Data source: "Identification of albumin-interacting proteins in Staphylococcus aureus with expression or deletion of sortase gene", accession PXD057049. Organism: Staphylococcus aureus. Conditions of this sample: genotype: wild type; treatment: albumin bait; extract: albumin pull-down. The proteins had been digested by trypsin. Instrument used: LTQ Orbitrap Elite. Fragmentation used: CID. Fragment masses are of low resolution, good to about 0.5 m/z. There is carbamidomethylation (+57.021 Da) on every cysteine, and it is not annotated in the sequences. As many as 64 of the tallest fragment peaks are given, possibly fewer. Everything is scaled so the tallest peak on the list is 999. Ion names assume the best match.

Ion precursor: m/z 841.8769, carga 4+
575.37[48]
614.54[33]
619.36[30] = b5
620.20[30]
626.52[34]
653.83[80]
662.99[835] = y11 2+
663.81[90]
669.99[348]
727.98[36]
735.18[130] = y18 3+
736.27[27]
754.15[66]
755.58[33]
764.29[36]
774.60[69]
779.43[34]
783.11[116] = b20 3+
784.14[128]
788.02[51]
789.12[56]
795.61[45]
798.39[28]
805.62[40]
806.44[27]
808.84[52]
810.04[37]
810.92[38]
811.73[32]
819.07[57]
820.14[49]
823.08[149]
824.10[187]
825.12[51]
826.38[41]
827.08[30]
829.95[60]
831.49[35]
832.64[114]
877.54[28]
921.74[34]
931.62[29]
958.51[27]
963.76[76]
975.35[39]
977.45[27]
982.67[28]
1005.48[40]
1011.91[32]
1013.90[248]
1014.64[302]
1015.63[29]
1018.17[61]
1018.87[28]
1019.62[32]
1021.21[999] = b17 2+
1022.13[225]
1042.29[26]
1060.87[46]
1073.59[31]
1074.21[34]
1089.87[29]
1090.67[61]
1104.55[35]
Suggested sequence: LAKE[+14.0157]YEATLEECCAKDDPHACYSTVFDK (prob. 15%) / LAK[+14.0157]EYEATLEECCAKDDPHACYSTVFDK (prob. 5%) / LAKEYE[+14.0157]ATLEECCAKDDPHACYSTVFDK (prob. 5%)
Localization is not certain.